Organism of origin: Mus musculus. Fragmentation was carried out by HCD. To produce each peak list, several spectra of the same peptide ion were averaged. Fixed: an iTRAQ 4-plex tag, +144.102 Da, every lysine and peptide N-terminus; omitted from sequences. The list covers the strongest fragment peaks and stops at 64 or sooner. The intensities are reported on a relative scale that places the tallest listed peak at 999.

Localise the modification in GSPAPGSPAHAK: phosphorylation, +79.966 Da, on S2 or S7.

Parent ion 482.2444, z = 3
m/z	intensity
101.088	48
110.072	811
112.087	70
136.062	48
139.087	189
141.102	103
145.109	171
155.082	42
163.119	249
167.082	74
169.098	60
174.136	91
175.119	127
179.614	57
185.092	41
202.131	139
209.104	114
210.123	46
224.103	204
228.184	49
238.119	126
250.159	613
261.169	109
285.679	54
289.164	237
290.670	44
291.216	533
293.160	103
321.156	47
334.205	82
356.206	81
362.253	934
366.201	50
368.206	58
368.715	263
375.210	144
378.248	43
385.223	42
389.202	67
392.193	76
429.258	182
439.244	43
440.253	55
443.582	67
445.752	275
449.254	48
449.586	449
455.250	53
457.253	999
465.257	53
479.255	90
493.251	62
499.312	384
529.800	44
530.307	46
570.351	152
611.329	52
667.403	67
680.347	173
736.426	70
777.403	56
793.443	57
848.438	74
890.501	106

The evidence from b(2)+ at 289.164, b(4)+ at 457.253 and b(6)+ at 611.329 fits S7 and not S2. The modification sits at S7, so the peptide is GSPAPGS[+79.9663]PAHAK.

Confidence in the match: 99%
Peak identities: {"110.072": "imm H", "141.102": "internal PA-CO", "145.109": "cleaved tag", "155.082": "internal PG", "167.082": "internal SP-H2O", "169.098": "internal PA", "174.136": "a(1)+", "185.092": "internal SP", "202.131": "b(1)+", "209.104": "internal AH", "250.159": "y(3)++", "261.169": "a(2)+", "285.679": "y(4)++", "289.164": "b(2)+", "291.216": "y(1)+", "334.205": "y(5)++", "362.253": "y(2)+", "368.206": "b(3)-H2O+", "368.715": "y(6)-H3PO4++", "429.258": "a(4)+", "439.244": "b(4)-H2O+", "445.752": "y(8)-H3PO4++", "449.586": "precursor-H3PO4+++", "457.253": "b(4)+", "493.251": "b(10)-H3PO4++", "499.312": "y(3)+", "529.800": "y(10)-H3PO4++", "530.307": "y(10)-H3PO4++ M+1", "570.351": "y(4)+", "611.329": "b(6)+", "667.403": "y(5)+", "680.347": "b(7)-H3PO4+", "736.426": "y(6)-H3PO4+", "777.403": "b(8)-H3PO4+", "793.443": "y(7)-H3PO4+", "848.438": "b(9)-H3PO4+", "890.501": "y(8)-H3PO4+"}